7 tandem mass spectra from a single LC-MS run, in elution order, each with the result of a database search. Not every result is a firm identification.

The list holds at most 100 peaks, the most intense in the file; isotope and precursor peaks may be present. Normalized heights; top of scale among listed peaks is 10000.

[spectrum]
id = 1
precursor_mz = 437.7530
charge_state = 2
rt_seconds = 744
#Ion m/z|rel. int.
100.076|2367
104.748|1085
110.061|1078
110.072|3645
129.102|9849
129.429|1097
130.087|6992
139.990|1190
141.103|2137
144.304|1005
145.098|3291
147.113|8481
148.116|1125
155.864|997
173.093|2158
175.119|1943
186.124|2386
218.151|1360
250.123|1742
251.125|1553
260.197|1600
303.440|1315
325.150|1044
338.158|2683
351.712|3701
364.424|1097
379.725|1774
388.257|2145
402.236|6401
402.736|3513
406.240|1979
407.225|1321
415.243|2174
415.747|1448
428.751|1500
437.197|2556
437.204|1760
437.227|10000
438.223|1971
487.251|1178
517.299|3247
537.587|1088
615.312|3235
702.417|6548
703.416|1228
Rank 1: ATK[Carbamidomethyl]EQLK - 75%
Peak annotations: 129.102 -> y1-18; 130.087 -> y1-17; 145.098 -> a2; 147.113 -> y1; 148.116 -> y1 13C; 173.093 -> b2; 260.197 -> y2; 351.712 -> y5^2; 388.257 -> y3; 402.236 -> y6^2; 402.736 -> y6^2 13C; 428.751 -> precursor-18^2; 487.251 -> b4; 517.299 -> y4; 615.312 -> b5; 702.417 -> y5; 703.416 -> y5 13C

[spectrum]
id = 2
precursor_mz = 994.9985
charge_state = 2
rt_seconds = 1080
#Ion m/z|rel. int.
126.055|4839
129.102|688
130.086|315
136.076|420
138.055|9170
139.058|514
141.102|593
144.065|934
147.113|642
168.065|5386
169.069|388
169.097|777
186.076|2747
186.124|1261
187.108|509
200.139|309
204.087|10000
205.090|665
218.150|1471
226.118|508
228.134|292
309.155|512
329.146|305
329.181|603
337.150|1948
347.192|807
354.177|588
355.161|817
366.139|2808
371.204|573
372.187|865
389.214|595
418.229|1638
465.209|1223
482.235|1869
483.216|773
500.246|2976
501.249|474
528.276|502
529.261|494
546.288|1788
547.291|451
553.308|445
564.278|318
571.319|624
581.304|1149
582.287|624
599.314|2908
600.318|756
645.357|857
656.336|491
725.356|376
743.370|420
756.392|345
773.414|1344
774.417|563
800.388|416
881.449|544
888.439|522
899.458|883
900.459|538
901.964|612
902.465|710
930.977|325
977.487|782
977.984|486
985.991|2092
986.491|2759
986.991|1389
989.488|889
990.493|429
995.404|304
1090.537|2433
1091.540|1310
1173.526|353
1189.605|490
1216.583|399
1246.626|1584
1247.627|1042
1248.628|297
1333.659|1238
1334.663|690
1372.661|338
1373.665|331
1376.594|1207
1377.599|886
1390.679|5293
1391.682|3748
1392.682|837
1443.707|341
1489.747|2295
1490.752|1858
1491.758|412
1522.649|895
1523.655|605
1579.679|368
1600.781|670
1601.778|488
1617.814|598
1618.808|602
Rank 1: EGK[Carbamidomethyl]QVGSGVTTDQVQAEAK - 65%
Peak annotations: 129.102 -> y1-18; 130.086 -> y1-17; 147.113 -> y1; 200.139 -> y2-18; 218.150 -> y2; 228.134 -> internal-QV; 329.146 -> internal-QAE; 329.181 -> y3-18; 347.192 -> y3; 354.177 -> b3-18; 355.161 -> b3-17; 371.204 -> internal-GK[Carbamidomethyl]Q; 372.187 -> b3; 418.229 -> y4; 482.235 -> b4-18; 483.216 -> b4-17; 500.246 -> b4; 501.249 -> b4 13C; 528.276 -> y5-18; 529.261 -> y5-17; 546.288 -> y5; 547.291 -> y5 13C; 571.319 -> a5; 581.304 -> b5-18; 582.287 -> b5-17; 599.314 -> b5; 600.318 -> b5 13C; 645.357 -> y6; 656.336 -> b6; 725.356 -> b7-18; 743.370 -> b7; 756.392 -> y7-17; 773.414 -> y7; 774.417 -> y7 13C; 800.388 -> b8; 881.449 -> b9-18; 888.439 -> y8; 899.458 -> b9; 900.459 -> b9 13C; 901.964 -> y17^2; 902.465 -> y17^2 13C; 985.991 -> precursor-18^2; 986.491 -> precursor-17^2; 986.991 -> precursor-17^2 13C; 989.488 -> y9; 990.493 -> y9 13C; 1090.537 -> y10; 1091.540 -> y10 13C; 1189.605 -> y11; 1216.583 -> b12; 1246.626 -> y12; 1247.627 -> y12 13C; 1248.628 -> y12 13C2; 1333.659 -> y13; 1334.663 -> y13 13C; 1372.661 -> y14-18; 1373.665 -> y14-18 13C; 1390.679 -> y14; 1391.682 -> y14 13C; 1392.682 -> y14 13C2; 1443.707 -> b14; 1489.747 -> y15; 1490.752 -> y15 13C; 1491.758 -> y15 13C2; 1600.781 -> y16-17; 1601.778 -> y16-17 13C; 1617.814 -> y16; 1618.808 -> y16 13C

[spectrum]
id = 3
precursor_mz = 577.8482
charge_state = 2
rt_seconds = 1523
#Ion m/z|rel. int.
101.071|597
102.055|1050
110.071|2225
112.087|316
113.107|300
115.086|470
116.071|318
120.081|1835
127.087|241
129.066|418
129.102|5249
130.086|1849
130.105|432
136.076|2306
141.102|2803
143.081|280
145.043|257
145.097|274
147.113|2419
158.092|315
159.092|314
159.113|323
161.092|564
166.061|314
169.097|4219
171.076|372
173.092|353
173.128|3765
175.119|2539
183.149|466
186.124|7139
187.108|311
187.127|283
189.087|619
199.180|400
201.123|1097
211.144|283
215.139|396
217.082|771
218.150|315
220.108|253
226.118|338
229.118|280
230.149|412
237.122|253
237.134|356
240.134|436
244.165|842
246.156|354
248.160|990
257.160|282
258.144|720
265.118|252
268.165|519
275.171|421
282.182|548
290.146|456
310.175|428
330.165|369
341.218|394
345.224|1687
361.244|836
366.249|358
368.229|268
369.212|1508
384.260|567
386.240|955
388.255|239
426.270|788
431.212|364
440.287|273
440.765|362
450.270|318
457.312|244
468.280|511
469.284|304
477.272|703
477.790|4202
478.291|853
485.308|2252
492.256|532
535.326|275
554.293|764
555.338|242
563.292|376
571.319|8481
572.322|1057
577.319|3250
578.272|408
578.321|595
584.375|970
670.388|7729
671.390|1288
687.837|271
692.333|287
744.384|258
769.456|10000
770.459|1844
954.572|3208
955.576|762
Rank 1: SLK[Carbamidomethyl]VVPEGIR - 90%
Formula: C51H91N15O15
Bonds covered: 7 of 9
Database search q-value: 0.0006
Peak annotations: 102.055 -> immonium E; 112.087 -> immonium R-17; 158.092 -> y1-17; 173.128 -> a2; 175.119 -> y1; 201.123 -> b2; 341.218 -> b6^2; 345.224 -> y3; 368.229 -> b3-18; 369.212 -> b3-17; 384.260 -> internal-K[Carbamidomethyl]VV; 386.240 -> b3; 457.312 -> a4; 468.280 -> b4-17; 469.284 -> b4-17 13C; 477.790 -> y8^2; 478.291 -> y8^2 13C; 485.308 -> b4; 554.293 -> y5-17; 571.319 -> y5; 572.322 -> y5 13C; 584.375 -> b5; 670.388 -> y6; 671.390 -> y6 13C; 769.456 -> y7; 770.459 -> y7 13C; 954.572 -> y8; 955.576 -> y8 13C

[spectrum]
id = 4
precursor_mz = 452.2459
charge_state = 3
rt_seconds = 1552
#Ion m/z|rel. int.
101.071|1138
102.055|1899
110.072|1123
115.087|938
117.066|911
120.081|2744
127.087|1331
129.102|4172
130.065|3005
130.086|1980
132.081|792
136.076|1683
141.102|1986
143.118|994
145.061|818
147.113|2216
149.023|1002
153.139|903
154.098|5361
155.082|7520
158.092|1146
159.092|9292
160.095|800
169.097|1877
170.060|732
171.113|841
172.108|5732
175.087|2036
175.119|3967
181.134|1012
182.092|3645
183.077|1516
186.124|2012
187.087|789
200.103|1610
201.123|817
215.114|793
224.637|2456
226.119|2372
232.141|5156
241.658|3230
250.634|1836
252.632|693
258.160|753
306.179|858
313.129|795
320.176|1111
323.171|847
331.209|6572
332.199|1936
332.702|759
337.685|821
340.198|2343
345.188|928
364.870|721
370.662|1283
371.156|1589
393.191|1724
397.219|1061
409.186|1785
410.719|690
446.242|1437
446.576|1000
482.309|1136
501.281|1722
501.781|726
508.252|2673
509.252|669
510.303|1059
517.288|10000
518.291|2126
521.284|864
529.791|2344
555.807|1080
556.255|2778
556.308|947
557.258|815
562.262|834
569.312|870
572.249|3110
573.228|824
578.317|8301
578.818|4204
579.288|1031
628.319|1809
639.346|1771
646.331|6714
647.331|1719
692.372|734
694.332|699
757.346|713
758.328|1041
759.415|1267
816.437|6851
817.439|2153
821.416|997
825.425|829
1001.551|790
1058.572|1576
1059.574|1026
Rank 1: QAPGK[Carbamidomethyl]GLEWVGR - 90%
Formula: C60H95N19O17
Bonds covered: 10 of 11
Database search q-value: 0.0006
Peak annotations: 101.071 -> a1; 102.055 -> immonium E; 127.087 -> internal-PG-28; 141.102 -> internal-AP-28; 143.118 -> internal-GL-28; 155.082 -> internal-PG; 158.092 -> y1-17; 159.092 -> immonium W; 160.095 -> immonium W 13C; 169.097 -> internal-AP; 171.113 -> internal-GL; 172.108 -> a2; 175.119 -> y1; 182.092 -> b2-18; 183.077 -> b2-17; 200.103 -> b2; 215.114 -> y2-17; 226.119 -> internal-APG; 232.141 -> y2; 250.634 -> y4-17^2; 331.209 -> y3; 340.198 -> internal-PGK[Carbamidomethyl]; 397.219 -> internal-PGK[Carbamidomethyl]G; 410.719 -> b8-18^2; 446.242 -> precursor-18^3; 446.576 -> precursor-18^3 13C; 501.281 -> y8^2; 501.781 -> y8^2 13C; 510.303 -> internal-PGK[Carbamidomethyl]GL; 517.288 -> y4; 518.291 -> y4 13C; 521.284 -> b5-18; 529.791 -> y9^2; 569.312 -> y10-18^2; 578.317 -> y10^2; 578.818 -> y10^2 13C; 579.288 -> b6-17; 628.319 -> y5-18; 639.346 -> internal-PGK[Carbamidomethyl]GLE; 646.331 -> y5; 647.331 -> y5 13C; 692.372 -> b7-17; 759.415 -> y6; 816.437 -> y7; 817.439 -> y7 13C; 821.416 -> b8-17; 1001.551 -> y8; 1058.572 -> y9; 1059.574 -> y9 13C

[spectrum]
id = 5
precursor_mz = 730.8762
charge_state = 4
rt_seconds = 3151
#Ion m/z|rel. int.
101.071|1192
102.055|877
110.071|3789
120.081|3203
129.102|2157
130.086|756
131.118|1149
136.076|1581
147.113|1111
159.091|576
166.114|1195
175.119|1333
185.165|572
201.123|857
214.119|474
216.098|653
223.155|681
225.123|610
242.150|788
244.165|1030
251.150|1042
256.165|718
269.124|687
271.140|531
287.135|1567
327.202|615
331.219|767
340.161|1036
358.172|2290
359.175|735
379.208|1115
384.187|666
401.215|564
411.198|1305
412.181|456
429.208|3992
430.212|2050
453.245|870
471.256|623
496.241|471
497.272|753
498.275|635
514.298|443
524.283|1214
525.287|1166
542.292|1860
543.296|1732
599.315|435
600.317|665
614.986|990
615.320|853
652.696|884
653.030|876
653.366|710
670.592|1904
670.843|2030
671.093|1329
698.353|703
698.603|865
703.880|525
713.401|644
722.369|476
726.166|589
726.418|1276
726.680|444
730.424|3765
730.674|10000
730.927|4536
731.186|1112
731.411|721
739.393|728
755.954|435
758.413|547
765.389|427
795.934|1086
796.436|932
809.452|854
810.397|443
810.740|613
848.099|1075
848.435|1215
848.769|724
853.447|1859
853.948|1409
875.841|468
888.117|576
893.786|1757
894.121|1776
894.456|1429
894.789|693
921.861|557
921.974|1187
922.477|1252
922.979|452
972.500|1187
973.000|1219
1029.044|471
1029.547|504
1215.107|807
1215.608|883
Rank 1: LQHLENELTHDIITK[Carbamidomethyl]FLENEDRR - 55%
Peak annotations: 101.071 -> immonium Q; 102.055 -> immonium E; 110.071 -> immonium H; 120.081 -> immonium F; 166.114 -> y2^2; 175.119 -> y1; 225.123 -> b2-17; 242.150 -> b2; 331.219 -> y2; 379.208 -> b3; 670.592 -> y21^4; 670.843 -> y21^4 13C; 671.093 -> y21^4 13C2; 722.369 -> b12^2; 739.393 -> y11^2; 795.934 -> y12^2; 796.436 -> y12^2 13C; 810.397 -> y19^3; 848.099 -> y20^3; 848.435 -> y20^3 13C; 848.769 -> y20^3 13C2; 853.447 -> y13^2; 853.948 -> y13^2 13C; 893.786 -> y21^3; 894.121 -> y21^3 13C; 894.456 -> y21^3 13C2; 894.789 -> y21^3 13C3; 972.500 -> y15^2; 973.000 -> y15^2 13C; 1029.044 -> y16^2; 1029.547 -> y16^2 13C; 1215.107 -> y19^2; 1215.608 -> y19^2 13C

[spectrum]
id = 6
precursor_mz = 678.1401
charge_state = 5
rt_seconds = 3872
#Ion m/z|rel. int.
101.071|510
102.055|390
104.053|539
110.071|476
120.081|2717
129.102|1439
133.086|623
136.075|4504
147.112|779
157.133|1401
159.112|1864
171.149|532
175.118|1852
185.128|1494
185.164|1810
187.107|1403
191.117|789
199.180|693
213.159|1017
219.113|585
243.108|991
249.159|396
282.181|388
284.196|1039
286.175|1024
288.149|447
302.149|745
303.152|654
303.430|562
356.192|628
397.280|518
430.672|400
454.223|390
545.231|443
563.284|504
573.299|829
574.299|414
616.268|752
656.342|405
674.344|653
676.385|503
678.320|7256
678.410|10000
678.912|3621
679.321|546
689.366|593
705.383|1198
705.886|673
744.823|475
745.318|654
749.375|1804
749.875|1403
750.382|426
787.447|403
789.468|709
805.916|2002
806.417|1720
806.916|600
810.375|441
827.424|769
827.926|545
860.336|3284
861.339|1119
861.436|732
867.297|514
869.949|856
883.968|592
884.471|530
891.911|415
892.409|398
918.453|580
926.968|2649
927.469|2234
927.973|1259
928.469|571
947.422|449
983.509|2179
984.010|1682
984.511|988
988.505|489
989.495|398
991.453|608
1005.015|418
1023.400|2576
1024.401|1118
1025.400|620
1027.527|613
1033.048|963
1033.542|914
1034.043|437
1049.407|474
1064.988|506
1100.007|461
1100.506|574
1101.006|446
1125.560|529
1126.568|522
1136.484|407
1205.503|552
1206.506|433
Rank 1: RMPC[Carbamidomethyl]AEDYLSVVLNQLC[Carbamidomethyl]VLHEK[Carbamidomethyl]TPVSDR - 70% or RMPC[Carbamidomethyl]AEDYLSVVLNQLC[Carbamidomethyl]VLHE[Carbamidomethyl]KTPVSDR - 5%
The site of the modification is ambiguous.
Peak annotations under the best match: 101.071 -> immonium Q; 102.055 -> immonium E; 104.053 -> immonium M; 110.071 -> immonium H; 136.075 -> immonium Y; 159.112 -> internal-SV-28; 175.118 -> y1; 185.164 -> internal-VL-28; 187.107 -> internal-SV; 213.159 -> internal-VL; 243.108 -> internal-NQ; 286.175 -> internal-SVV; 288.149 -> b2; 356.192 -> internal-LNQ; 430.672 -> b7^2; 545.231 -> b4; 563.284 -> y9^2; 573.299 -> y5; 574.299 -> y5 13C; 616.268 -> b5; 656.342 -> y6-18; 674.344 -> y6; 745.318 -> b6; 749.375 -> y12^2; 749.875 -> y12^2 13C; 750.382 -> y12^2 13C2; 805.916 -> y13^2; 806.417 -> y13^2 13C; 806.916 -> y13^2 13C2; 860.336 -> b7; 861.339 -> b7 13C; 861.436 -> y14-17^2; 869.949 -> y14^2; 918.453 -> y15-17^2; 926.968 -> y15^2; 927.469 -> y15^2 13C; 927.973 -> y15^2 13C2; 928.469 -> y15^2 13C3; 983.509 -> y16^2; 984.010 -> y16^2 13C; 984.511 -> y16^2 13C2; 988.505 -> y8; 1023.400 -> b8; 1024.401 -> b8 13C; 1025.400 -> b8 13C2; 1033.048 -> y17^2; 1033.542 -> y17^2 13C; 1034.043 -> y17^2 13C2; 1125.560 -> y9; 1126.568 -> y9 13C; 1136.484 -> b9; 1205.503 -> b10-18; 1206.506 -> b10-18 13C

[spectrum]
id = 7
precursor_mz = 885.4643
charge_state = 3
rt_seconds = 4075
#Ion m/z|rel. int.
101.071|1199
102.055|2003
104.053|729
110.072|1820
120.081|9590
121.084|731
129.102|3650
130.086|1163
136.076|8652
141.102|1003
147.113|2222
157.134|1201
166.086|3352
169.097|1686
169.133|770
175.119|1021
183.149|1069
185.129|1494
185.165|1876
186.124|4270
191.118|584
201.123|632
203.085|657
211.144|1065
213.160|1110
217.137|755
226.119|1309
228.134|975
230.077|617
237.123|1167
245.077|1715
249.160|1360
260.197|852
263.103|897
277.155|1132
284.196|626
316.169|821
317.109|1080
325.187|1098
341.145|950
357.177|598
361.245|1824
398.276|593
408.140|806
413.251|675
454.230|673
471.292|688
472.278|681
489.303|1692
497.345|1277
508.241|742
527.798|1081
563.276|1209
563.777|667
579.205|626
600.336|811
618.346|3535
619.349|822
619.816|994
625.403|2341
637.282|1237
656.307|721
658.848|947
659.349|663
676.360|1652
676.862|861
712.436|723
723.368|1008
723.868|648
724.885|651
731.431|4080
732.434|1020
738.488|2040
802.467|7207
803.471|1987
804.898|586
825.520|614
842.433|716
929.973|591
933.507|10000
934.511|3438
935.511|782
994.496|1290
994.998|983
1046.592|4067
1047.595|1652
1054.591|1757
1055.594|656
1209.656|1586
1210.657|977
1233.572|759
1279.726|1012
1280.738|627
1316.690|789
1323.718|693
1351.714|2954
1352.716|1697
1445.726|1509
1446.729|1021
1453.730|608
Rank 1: LVK[Carbamidomethyl]VQLSNDFDEYIMAIEQTIK - 75%
Peak annotations: 101.071 -> immonium Q; 102.055 -> immonium E; 104.053 -> immonium M; 120.081 -> immonium F; 121.084 -> immonium F 13C; 129.102 -> y1-18; 130.086 -> y1-17; 136.076 -> immonium Y; 147.113 -> y1; 157.134 -> internal-AI-28; 185.129 -> internal-AI; 185.165 -> a2; 201.123 -> internal-LS; 203.085 -> internal-MA; 213.160 -> b2; 228.134 -> internal-VQ; 230.077 -> internal-ND; 245.077 -> internal-DE; 249.160 -> internal-YI-28; 260.197 -> y2; 263.103 -> internal-DF; 277.155 -> internal-YI; 316.169 -> internal-IMA; 317.109 -> internal-SND; 361.245 -> y3; 398.276 -> b3; 408.140 -> internal-DEY; 413.251 -> internal-K[Carbamidomethyl]VQ; 471.292 -> y4-18; 472.278 -> y4-17; 489.303 -> y4; 497.345 -> b4; 527.798 -> b9^2; 600.336 -> y5-18; 618.346 -> y5; 619.349 -> y5 13C; 625.403 -> b5; 658.848 -> b11^2; 659.349 -> b11^2 13C; 723.368 -> b12^2; 723.868 -> b12^2 13C; 731.431 -> y6; 732.434 -> y6 13C; 738.488 -> b6; 802.467 -> y7; 803.471 -> y7 13C; 804.898 -> b13^2; 825.520 -> b7; 933.507 -> y8; 934.511 -> y8 13C; 935.511 -> y8 13C2; 1046.592 -> y9; 1047.595 -> y9 13C; 1054.591 -> b9; 1055.594 -> b9 13C; 1209.656 -> y10; 1210.657 -> y10 13C; 1316.690 -> b11; 1445.726 -> b12; 1446.729 -> b12 13C; 1453.730 -> y12

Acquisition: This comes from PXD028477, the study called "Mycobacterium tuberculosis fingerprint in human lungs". Organisms in this study: Homo sapiens and Mycobacterium tuberculosis H37Rv. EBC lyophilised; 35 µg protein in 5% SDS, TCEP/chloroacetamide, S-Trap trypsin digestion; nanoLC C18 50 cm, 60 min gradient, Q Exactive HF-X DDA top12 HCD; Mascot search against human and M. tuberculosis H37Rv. Sample details: material: exhaled breath condensate; extract: total protein, trypsin digest. Protease used: trypsin. For these measurements the instrument was Q Exactive HF-X.